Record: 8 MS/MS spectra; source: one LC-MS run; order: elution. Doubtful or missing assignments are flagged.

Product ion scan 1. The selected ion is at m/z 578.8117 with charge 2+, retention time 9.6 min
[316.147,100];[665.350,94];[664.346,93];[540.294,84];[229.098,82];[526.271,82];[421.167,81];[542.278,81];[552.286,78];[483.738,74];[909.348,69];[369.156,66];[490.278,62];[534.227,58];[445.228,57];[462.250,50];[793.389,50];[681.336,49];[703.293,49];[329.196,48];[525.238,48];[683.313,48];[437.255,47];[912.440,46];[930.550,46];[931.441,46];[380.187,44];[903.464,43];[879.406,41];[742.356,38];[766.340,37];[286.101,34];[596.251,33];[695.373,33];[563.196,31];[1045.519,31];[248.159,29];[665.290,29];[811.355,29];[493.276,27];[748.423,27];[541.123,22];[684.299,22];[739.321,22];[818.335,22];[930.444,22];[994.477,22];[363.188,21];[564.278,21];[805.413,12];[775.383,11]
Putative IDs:
1. ILHETTVDTK (99%)
Matched peaks:
y(2)	248.159
y(3)	363.188
y(4)-NH3	445.228
y(4)	462.250
b(4)	493.276
y(6)	664.346
b(6)	695.373
y(7)-H2O	775.383
y(7)	793.389
y(8)-H2O	912.440
y(8)	930.444

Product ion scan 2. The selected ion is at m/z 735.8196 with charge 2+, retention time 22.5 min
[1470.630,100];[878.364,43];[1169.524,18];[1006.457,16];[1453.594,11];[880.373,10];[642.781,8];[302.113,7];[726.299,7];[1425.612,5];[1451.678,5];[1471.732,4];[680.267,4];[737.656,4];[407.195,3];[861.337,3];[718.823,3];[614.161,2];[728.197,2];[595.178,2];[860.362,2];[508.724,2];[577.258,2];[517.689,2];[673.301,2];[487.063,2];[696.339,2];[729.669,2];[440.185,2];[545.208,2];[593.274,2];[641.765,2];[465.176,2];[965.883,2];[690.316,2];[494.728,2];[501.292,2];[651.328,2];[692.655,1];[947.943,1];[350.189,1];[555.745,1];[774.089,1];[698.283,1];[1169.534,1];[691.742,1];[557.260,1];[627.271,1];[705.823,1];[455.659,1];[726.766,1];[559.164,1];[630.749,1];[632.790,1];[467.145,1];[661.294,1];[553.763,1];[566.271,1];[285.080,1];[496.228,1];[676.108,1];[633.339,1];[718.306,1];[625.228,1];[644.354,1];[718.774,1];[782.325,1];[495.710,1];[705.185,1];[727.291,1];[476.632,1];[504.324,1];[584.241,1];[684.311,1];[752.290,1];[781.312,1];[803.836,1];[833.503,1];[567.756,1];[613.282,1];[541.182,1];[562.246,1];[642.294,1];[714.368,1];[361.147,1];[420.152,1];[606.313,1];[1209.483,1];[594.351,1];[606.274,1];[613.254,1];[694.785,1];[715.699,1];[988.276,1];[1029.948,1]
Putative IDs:
1. WDYKPTC[Carbamidomethyl]EESR (99%)
Matched peaks:
b(2)	302.113
b(3)	465.176
y(8)-H2O++	494.728
b(4)	593.274
y(10)++	642.781
b(5)-NH3	673.301
y(5)	680.267
b(5)	690.316
y(6)	781.312
y(7)-H2O	860.362
y(7)-NH3	861.337
y(7)	878.364
y(8)	1006.457
y(9)	1169.524
b(9)	1209.483
precursor	1470.630

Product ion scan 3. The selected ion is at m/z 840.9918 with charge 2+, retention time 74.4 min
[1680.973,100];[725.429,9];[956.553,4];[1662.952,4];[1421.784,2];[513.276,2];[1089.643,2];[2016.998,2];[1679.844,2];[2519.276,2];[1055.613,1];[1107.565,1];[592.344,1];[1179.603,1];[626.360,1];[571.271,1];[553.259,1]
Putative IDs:
1. NRLEIVPPAVFQGLK (90%)
Matched peaks:
b(4)	513.276
y(5)	592.344
b(5)	626.360
b(6)	725.429
y(9)	956.553
y(10)	1055.613
b(10)	1089.643
b(13)	1421.784
precursor	1680.973

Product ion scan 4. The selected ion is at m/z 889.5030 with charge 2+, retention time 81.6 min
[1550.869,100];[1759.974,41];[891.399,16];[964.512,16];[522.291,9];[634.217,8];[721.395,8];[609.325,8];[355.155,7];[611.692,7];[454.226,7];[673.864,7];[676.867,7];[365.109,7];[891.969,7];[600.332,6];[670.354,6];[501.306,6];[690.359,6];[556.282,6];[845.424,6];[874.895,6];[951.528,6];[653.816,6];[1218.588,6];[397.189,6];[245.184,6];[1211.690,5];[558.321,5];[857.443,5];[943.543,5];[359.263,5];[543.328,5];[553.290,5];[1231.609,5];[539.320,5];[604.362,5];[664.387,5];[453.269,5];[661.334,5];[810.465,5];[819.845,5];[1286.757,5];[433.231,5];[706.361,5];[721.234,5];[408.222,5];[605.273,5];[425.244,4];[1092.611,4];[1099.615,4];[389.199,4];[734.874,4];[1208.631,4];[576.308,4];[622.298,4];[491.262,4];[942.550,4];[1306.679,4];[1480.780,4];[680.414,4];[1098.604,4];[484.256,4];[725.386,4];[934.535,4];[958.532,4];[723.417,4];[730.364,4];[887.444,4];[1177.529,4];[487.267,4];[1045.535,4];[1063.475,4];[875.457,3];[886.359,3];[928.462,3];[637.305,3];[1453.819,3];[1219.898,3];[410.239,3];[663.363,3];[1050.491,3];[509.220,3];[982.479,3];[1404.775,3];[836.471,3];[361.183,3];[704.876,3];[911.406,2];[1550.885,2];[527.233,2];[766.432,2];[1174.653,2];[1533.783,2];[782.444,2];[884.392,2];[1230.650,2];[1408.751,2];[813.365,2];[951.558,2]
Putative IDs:
1. QVPEILFPWHSVVVK (90%)
Matched peaks:
int(PEIL)	453.269
b(4)	454.226
b(6)-NH3	663.363
int(PWHSVV)	706.361
y(7)-H2O	836.471
y(8)	951.528
y(9)	1098.604
y(9) isotope	1099.615
y(10)	1211.690
y(12)	1453.819
y(13)	1550.869

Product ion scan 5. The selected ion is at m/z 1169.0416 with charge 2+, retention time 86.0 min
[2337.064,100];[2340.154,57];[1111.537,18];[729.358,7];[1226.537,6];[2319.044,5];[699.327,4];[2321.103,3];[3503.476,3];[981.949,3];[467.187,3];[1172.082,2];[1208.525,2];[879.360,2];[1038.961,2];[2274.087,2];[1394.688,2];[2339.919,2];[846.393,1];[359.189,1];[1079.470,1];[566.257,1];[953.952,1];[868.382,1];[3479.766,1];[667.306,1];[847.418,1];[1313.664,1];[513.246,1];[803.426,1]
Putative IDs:
1. LFDGPDM[Oxidation]SFTVPGDIPWSDPK (90%)
Matched peaks:
y(3)	359.189
y(6)	729.358
b(8)	879.360
y(19)++	1038.961
y(10)	1111.537
b(11)-H2O	1208.525
b(11)	1226.537
precursor	2337.064

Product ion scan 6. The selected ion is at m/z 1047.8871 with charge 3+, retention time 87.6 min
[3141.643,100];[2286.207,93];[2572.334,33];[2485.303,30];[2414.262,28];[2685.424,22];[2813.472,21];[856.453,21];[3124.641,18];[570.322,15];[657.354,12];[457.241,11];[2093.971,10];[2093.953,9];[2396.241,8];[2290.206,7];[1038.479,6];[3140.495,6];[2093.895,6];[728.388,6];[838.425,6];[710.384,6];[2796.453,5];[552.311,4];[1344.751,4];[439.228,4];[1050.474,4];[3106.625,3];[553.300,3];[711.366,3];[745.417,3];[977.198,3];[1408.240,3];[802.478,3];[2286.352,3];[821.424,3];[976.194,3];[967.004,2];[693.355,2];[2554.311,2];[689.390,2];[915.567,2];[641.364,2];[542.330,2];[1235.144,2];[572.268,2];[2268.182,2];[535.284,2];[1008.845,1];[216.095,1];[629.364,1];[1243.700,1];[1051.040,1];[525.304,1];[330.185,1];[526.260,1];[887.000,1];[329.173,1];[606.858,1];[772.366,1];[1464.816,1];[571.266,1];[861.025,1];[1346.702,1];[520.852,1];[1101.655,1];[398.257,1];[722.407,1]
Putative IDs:
1. NTLQLSAQPGSLC[Carbamidomethyl]GLSAVDQSVLILESGKR (90%)
Matched peaks:
b(2)	216.095
b(4)-H2O	439.228
b(4)	457.241
y(10)-H2O++	542.330
b(5)-H2O	552.311
b(5)-NH3	553.300
b(5)	570.322
y(11)-NH3++	606.858
a(6)	629.364
b(6)	657.354
y(6)	689.390
b(7)-H2O	710.384
b(7)-NH3	711.366
y(13)++	722.407
b(7)	728.388
y(7)	802.478
b(8)-H2O	838.425
b(8)	856.453
y(8)	915.567
y(28)+++	976.194
y(10)	1101.655
y(12)	1344.751
y(22)-H2O	2268.182
y(22)	2286.207
y(23)-H2O	2396.241
y(23)	2414.262
y(24)	2485.303
y(25)-H2O	2554.311
y(25)	2572.334
y(26)	2685.424
y(27)-NH3	2796.453
y(27)	2813.472
precursor	3141.643

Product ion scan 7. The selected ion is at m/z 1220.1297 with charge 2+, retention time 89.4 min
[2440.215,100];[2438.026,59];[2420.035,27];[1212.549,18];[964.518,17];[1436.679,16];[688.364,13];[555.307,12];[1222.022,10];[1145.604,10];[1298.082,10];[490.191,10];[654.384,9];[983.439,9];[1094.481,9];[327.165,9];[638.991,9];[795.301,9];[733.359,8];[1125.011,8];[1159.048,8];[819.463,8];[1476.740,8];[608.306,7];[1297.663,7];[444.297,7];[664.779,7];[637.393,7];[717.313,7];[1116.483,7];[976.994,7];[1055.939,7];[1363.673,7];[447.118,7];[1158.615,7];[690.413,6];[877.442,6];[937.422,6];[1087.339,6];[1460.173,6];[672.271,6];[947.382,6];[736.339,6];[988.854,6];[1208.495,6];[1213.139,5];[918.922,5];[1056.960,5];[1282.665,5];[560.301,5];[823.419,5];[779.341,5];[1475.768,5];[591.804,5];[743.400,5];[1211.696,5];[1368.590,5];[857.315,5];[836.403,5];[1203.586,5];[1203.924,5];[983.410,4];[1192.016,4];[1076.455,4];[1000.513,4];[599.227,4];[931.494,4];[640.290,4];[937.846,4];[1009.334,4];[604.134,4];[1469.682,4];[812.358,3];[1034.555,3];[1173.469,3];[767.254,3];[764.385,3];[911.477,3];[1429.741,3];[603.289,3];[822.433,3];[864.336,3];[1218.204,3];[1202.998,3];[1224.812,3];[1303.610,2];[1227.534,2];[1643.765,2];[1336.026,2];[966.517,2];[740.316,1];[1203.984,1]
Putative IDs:
1. QAELIVFYGPYNLAVNSDQGLK (85%)
2. AQELIVFYGPYNLAVNSDQGLK (5%)
Matched peaks (first sequence):
b(5)	555.307
y(5)	560.301
b(6)	654.384
y(9)	931.494
b(8)	964.518
y(11)	1158.615
y(14)	1475.768

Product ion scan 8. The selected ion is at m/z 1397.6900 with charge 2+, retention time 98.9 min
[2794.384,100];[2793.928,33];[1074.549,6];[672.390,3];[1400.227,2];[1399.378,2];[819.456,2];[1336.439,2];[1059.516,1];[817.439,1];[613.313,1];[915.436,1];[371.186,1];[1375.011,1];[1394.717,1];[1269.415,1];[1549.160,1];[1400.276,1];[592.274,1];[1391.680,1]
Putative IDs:
1. IFTDNLLEQPC[Carbamidomethyl]PDVFWFPVLSEK (30%)
2. IFTDNILEQPC[Carbamidomethyl]PDVFWFPVLSEK (30%)
Matched peaks (first sequence):
y(6)	672.390
b(7)	817.439
y(7)	819.456
b(9)	1074.549
precursor	2794.384

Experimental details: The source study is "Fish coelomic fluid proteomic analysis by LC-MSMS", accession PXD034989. The study characterises the proteome of rainbow trout coelomic fluid and looks for proteins that explain why salmonid eggs stay viable after ovulation. Coelomic fluid from three salmonid species was compared with ovarian fluid from non-salmonid fishes. Rainbow trout coelomic fluid was also fractionated by gel filtration and anion exchange, and the fractions that preserved egg viability were analysed. The protease here was trypsin. Mass spectrometer: timsTOF Pro.